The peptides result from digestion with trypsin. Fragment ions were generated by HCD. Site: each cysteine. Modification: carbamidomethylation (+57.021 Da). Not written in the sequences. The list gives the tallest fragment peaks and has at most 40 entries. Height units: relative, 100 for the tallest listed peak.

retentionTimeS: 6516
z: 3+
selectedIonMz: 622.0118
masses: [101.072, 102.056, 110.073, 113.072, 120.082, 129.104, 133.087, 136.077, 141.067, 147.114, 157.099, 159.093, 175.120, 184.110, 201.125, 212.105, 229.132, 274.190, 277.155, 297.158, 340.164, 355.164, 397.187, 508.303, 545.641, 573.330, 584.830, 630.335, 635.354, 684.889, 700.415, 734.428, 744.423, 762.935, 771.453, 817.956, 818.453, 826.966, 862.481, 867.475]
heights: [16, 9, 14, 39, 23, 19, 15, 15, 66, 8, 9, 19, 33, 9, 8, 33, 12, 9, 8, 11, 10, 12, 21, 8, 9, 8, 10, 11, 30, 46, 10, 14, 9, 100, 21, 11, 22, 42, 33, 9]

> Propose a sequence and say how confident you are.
{"[Carbamyl]-PAQGVVTTLENVSPPRR": 0.99}

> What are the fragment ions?
imm. Q (101.072), imm. E (102.056), a1 (113.072), int(GV-CO) (129.104), b1 (141.067), int(GV) (157.099), y1 (175.120), a2 (184.110), int(VT) (201.125), b2 (212.105), b3 (340.164), b4 (397.187), y4-NH3 (508.303), y10²⁺ (584.830), y11²⁺ (635.354), y12²⁺ (684.889), y13²⁺ (734.428), y14²⁺ (762.935), y15-H2O²⁺ (817.956), y15-NH3²⁺ (818.453), y15²⁺ (826.966), y16²⁺ (862.481)

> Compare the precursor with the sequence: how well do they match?
The computed m/z is 622.0060; the error is therefore +9.3 ppm.